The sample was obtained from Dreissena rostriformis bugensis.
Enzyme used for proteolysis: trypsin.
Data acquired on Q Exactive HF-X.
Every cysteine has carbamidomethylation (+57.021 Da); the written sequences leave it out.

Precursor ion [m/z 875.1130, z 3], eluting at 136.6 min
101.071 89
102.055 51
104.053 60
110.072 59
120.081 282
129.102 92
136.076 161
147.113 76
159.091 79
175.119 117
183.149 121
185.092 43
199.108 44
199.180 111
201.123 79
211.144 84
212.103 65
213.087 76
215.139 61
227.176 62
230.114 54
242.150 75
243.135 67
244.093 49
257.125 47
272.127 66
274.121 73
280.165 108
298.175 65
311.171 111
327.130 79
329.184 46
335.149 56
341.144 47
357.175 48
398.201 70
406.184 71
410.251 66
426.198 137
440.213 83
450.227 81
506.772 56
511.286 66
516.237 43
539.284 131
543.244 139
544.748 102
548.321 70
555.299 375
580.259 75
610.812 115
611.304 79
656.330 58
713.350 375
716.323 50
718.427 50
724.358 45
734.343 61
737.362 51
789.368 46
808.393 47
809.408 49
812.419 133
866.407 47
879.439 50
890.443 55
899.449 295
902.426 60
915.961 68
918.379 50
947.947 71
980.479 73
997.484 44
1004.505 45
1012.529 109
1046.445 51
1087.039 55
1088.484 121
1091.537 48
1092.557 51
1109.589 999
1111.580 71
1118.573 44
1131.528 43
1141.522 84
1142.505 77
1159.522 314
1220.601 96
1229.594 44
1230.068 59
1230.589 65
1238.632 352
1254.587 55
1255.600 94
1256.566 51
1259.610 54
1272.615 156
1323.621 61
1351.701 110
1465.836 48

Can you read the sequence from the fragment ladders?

The precursor at m/z 875.1130 with charge 3+ has a neutral mass of 2622.317 Da.

y series, read from the C-terminus, starting from water plus a proton (19.018):
y1 175.119: +156.101 = R
y2 335.149: +160.030 = C(+57.02)
y3 406.184: +71.035 = A
y4 543.244: +137.060 = H
y5 656.330: +113.086 = L/I
y6 713.350: +57.020 = G
y7 812.419: +99.069 = V
y8 899.449: +87.030 = S
y9 1012.529: +113.080 = L/I
y10 1109.589: +97.060 = P
y11 1238.632: +129.043 = E
y12 1351.701: +113.069 = L/I
MH+ minus the last y ion: 1271.62 = a gap (residues unknown)

b ions: N-terminus first, starting mass one proton (1.007):
b2 211.144: +210.137 = maybe L/I + P; order not shown
b4 440.213: +229.069 = maybe D + N; order not shown
b5 539.284: +99.071 = V
b? 902.426: +363.142 = a gap (residues unknown)
b? 1088.484: +186.058 = maybe A + D, or E + G; order not shown
b? 1159.522: +71.038 = A
b? 1272.615: +113.093 = L/I

Together the steps give [210.137 Da][229.069 Da]V[363.142 Da][186.058 Da]ALLEPLSVGLHACR, with each open stretch written as its mass. L = Leu or Ile.

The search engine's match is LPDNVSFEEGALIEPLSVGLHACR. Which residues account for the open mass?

LP weighs 210.137, for the gap of 210.137.
DN weighs 229.070, for the gap of 229.069.
SFE weighs 363.143, for the gap of 363.142.
EG weighs 186.064, for the gap of 186.058.
Calculated mass 2622.311 Da; observed 2622.317 Da.

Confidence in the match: firm, 98%
Explained peaks:
immonium E 102.055
immonium H 110.072
immonium F 120.081
y1 175.119
a2 183.149
int. PD-CO 185.092
int. LI-CO 199.180
int. LS 201.123
b2 211.144
int. PD 213.087
int. IE-CO 215.139
int. LI 227.176
int. GAL 242.150
int. IE 243.135
y4++ 272.127
a3 298.175
int. PDN 327.130
y2 335.149
y6++ 357.175
y7-NH3++ 398.201
y3 406.184
int. PDNV 426.198
b4 440.213
y8++ 450.227
y9++ 506.772
a5 511.286
b5 539.284
y4 543.244
y10++ 555.299
y11-H2O++ 610.812
y11-NH3++ 611.304
y5 656.330
y6 713.350
y7 812.419
y8 899.449
b8 902.426
y9 1012.529
b10 1088.484
y20++ 1092.557
y10 1109.589
a11 1131.528
b11-H2O 1141.522
b11-NH3 1142.505
b11 1159.522
y11 1238.632
b12-H2O 1254.587
b12 1272.615
y12 1351.701